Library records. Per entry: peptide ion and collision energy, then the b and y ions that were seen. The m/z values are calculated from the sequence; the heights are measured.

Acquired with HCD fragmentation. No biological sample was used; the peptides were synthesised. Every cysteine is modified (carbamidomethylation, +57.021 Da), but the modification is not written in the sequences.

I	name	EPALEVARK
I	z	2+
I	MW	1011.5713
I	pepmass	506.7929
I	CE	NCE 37
  Ion m/z        RA annotation
-----------------------------
  602.362     100.0       y_5
  786.483      53.1       y_7
  473.319      53.0       y_4
  147.113      45.7       y_1
  227.103      32.3       b_2
  715.446      24.0       y_6
  374.251      21.8       y_3
  303.214      13.8       y_2
  358.227      13.0    y_6 2+

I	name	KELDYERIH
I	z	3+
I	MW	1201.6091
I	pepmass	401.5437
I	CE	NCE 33
  Ion m/z        RA annotation
-----------------------------
  156.077     100.0       y_1
  832.395      14.4       y_6
  359.188      12.5    y_5 2+
  554.305      10.6       y_4
  717.368       9.1       y_5
  425.262       8.0       y_3
  416.701       5.8    y_6 2+
  473.243       4.0    y_7 2+
  269.161       3.9       y_2
  467.735       2.7    b_7 2+
  537.764       2.6    y_8 2+
  486.256       2.0       b_4
  524.277       1.8    b_8 2+
  258.145       1.4       b_2
  945.479       1.0       y_7
  649.319       1.0       b_5
  277.656       0.9    y_4 2+
  371.229       0.9       b_3
  934.463       0.6       b_7
  325.163       0.3    b_5 2+

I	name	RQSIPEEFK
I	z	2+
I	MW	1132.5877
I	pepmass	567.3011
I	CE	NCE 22
  Ion m/z        RA annotation
-----------------------------
  294.181     100.0       y_2
  840.421      78.5       b_7
  485.283      25.6       b_4
  147.113      25.0       y_1
  987.489      23.0       b_8
  711.378      20.9       b_6
  649.319      20.7       y_5
  423.224      13.6       y_3
  420.714       5.8    b_7 2+
  494.248       4.2    b_8 2+
  977.494       2.0       y_8
  285.167       1.4       b_2
  372.199       1.2       b_3

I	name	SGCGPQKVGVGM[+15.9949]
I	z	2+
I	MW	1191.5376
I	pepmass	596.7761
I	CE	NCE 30
  Ion m/z        RA annotation
-----------------------------
  223.075     100.0       y_2
  888.461      44.1       y_9
  166.053      40.5       y_1
  831.439      40.2       y_8
  970.477      37.4      b_10
  305.091      28.2       b_3
  814.388      22.7       b_8
  416.223      21.0    y_8 2+
  606.328      20.7       y_6
  871.409      20.5       b_9
  524.749      16.4   y_10 2+
  379.165      14.1       y_4
  478.233      13.7       y_5
 1027.499      10.6      b_11
  322.143       9.6       y_3
  362.113       9.6       b_4
  715.319       8.5       b_7
  145.061       7.7       b_2
  587.224       6.9       b_6
  444.734       6.1    y_9 2+
  734.387       4.4       y_7
 1048.491       3.1      y_10
  459.166       1.3       b_5

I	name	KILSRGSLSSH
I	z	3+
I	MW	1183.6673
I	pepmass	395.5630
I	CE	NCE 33
  Ion m/z        RA annotation
-----------------------------
  156.077     100.0       y_1
  472.251      26.7    y_9 2+
  528.793      17.8   y_10 2+
  243.109       8.1       y_2
  415.709       4.6    y_8 2+
  330.141       2.6       y_3
  242.186       2.3       b_2
  587.278       1.5       y_6
  830.411       1.3       y_8
  443.225       0.9       y_4
  372.193       0.8    y_7 2+
  943.496       0.6       y_9

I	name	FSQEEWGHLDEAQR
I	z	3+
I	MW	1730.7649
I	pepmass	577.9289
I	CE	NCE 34
  Ion m/z        RA annotation
-----------------------------
  731.368     100.0       y_6
  618.284      85.2       y_5
  175.119      83.5       y_1
  925.449      78.7       y_8
  463.228      58.2    y_8 2+
  685.310      55.9   y_11 2+
  792.856      55.6   y_13 2+
  503.257      53.5       y_4
  556.268      51.5    y_9 2+
  434.717      38.3    y_7 2+
  235.108      37.9       b_2
  868.427      33.4       y_7
  620.789      29.1   y_10 2+
  374.215      29.0       y_3
 1111.528      27.7       y_9
  749.339      17.8   y_12 2+
  303.178      16.5       y_2
 1240.571       9.6      y_10
  363.166       5.9       b_3

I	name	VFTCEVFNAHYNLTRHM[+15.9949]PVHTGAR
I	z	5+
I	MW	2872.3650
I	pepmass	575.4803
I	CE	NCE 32
  Ion m/z        RA annotation
-----------------------------
  713.354     100.0   y_18 3+
  247.144      68.6       b_2
  746.376      67.7   y_19 3+
  789.391      67.6   y_20 3+
  834.923      52.1   y_14 2+
  664.331      47.0   y_17 3+
  602.637      46.1   y_15 3+
  541.284      45.9       y_5
  753.391      38.7   y_13 2+
  903.452      31.6   y_15 2+
  737.405      31.3       y_7
  404.225      30.6       y_4
  175.119      27.4       y_1
  842.734      27.0   y_21 3+
  626.316      24.9   y_16 3+
  778.370      17.4   b_19 3+
  696.370      15.6   y_12 2+
  995.992      13.5   y_17 2+
  271.146      12.5    y_5 2+
  556.951      11.5   y_14 3+
  938.971      10.9   y_16 2+
  639.828      10.4   y_11 2+
  303.178      10.0       y_3
  348.192      10.0       b_3
  511.253       8.6    y_9 2+
  876.417       8.1   y_22 3+
 1069.527       7.3   y_18 2+
  589.304       5.7   y_10 2+
  442.724       4.6    y_8 2+

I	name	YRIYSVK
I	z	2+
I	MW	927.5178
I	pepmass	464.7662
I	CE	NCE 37
  Ion m/z        RA annotation
-----------------------------
  147.113     100.0       y_1
  683.351      29.2       b_5
  320.172       9.5       b_2
  596.319       9.1       b_4
  433.256       5.7       b_3
  246.181       3.3       y_2
  782.420       2.8       b_6
  342.179       1.8    b_5 2+
  609.361       0.9       y_5
  333.213       0.8       y_3
  383.235       0.8    y_6 2+
  496.277       0.7       y_4

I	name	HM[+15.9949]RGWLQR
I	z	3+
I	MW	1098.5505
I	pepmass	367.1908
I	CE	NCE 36
  Ion m/z        RA annotation
-----------------------------
  175.119     100.0       y_1
  659.362      36.4       y_5
  416.262      29.2       y_3
  303.178      26.9       y_2
  408.235      15.1    y_6 2+
  221.105       9.0    b_3 2+
  602.341       5.8       y_4

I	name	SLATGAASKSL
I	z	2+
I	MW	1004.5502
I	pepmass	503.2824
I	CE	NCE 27
  Ion m/z        RA annotation
-----------------------------
  805.441     100.0       y_9
  201.123      95.0       b_2
  734.404      73.1       y_8
  633.357      69.5       y_7
  272.160      38.4       b_3
  394.219      30.6    b_9 2+
  505.298      24.2       y_5
  576.335      16.8       y_6
  373.208      16.1       b_4
  787.431      15.9       b_9
  434.261      14.9       y_4
  219.134      14.7       y_2
  347.229      10.7       y_3
  874.463       9.6      b_10
  403.224       8.5    y_9 2+
  367.706       7.6    y_8 2+
  132.102       6.0       y_1
  501.267       4.6       b_6
  437.735       3.1   b_10 2+
  572.304       2.8       b_7
  430.230       2.3       b_5
  659.336       1.8       b_8
  459.766       1.1   y_10 2+

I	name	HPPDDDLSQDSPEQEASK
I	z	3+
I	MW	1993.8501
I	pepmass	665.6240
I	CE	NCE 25
  Ion m/z        RA annotation
-----------------------------
  788.378     100.0       y_7
  790.337      67.9       b_7
  394.693      56.8    y_7 2+
  990.437      44.1       y_9
  677.253      39.5       b_6
  875.411      31.8       y_8
  877.369      28.5       b_8
 1207.486      18.7      b_11
  438.209      15.9    y_8 2+
  560.731      13.8   b_10 2+
  234.145      13.7       y_2
  305.182      13.0       y_3
  559.752      11.7   y_10 2+
 1005.427      11.1       b_9
 1120.454      11.1      b_10
  147.113      11.1       y_1
  562.283      10.7       y_5
  395.672       9.4    b_7 2+
  604.247       9.0   b_11 2+
  881.364       7.5   b_16 2+
  691.326       7.5       y_6
  439.188       7.5    b_8 2+
  562.226       6.9       b_5
  845.845       6.4   b_15 2+

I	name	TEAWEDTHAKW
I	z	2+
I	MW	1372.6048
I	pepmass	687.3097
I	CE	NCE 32
  Ion m/z        RA annotation
-----------------------------
  231.098     100.0       b_2
  886.405      46.8       y_7
 1143.522      41.6       y_9
  302.135      39.5       b_3
 1072.485      37.2       y_8
  757.363      18.5       y_6
  333.192      16.6       y_2
  205.097      14.3       y_1
  642.336      13.9       y_5
  572.265      12.2    y_9 2+
  536.746       9.8    y_8 2+
  541.288       9.4       y_4
  404.229       6.8       y_3
  970.390       4.9       b_8
  488.214       4.7       b_4
 1272.564       3.8      y_10
 1041.427       3.6       b_9
 1169.522       2.9      b_10
  636.786       2.4   y_10 2+
  617.257       2.1       b_5

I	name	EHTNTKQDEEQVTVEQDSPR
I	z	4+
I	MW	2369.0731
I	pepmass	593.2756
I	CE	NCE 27
  Ion m/z        RA annotation
-----------------------------
  731.332     100.0       y_6
  602.289      77.4       y_5
  670.789      70.2   b_11 2+
  474.231      56.4       y_4
  671.299      54.4   b_17 3+
  830.400      49.5       y_7
  720.323      47.3   b_12 2+
  770.847      38.9   b_13 2+
  359.204      32.6       y_3
  514.234      28.9   b_13 3+
  931.448      27.9       y_8
  606.760      22.2   b_10 2+
  272.172      14.9       y_2
  820.382      11.3   b_14 2+
  267.109       9.5       b_2
  301.648       7.4    y_5 2+
  366.170       6.7    y_6 2+
  447.529       6.6   b_11 3+
  542.239       6.5    b_9 2+
  884.903       5.7   b_15 2+
  415.704       5.5    y_7 2+
  466.228       5.3    y_8 2+
 1030.516       5.2       y_9
  583.247       4.3       b_5
  482.199       4.0       b_4
  480.551       4.0   b_12 3+

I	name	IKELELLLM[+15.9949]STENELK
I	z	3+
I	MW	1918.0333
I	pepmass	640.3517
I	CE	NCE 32
  Ion m/z        RA annotation
-----------------------------
  820.405     100.0       y_7
  839.524      80.6       b_7
  726.440      77.8       b_6
  967.440      55.4       y_8
  733.373      33.4       y_6
  613.356      30.6       b_5
  632.325      27.0       y_5
  260.197      22.8       y_2
  503.282      22.5       y_4
  952.608      21.0       b_8
  371.229      20.9       b_3
  147.113      16.8       y_1
 1080.524      16.2       y_9
  242.186      16.1       b_2
  540.766      14.5    y_9 2+
  484.224      13.4    y_8 2+
  484.313      11.5       b_4
  420.265       8.3    b_7 2+
  363.723       5.9    b_6 2+
  389.239       5.8       y_3
  476.808       2.6    b_8 2+
  367.190       2.5    y_6 2+
  550.325       2.5    b_9 2+
 1193.608       2.2      y_10
  597.308       1.8   y_10 2+
 1099.643       1.6       b_9
  307.181       1.0    b_5 2+
  410.706       0.9    y_7 2+
 1306.692       0.9      y_11
  718.371       0.7   y_12 2+
  653.850       0.7   y_11 2+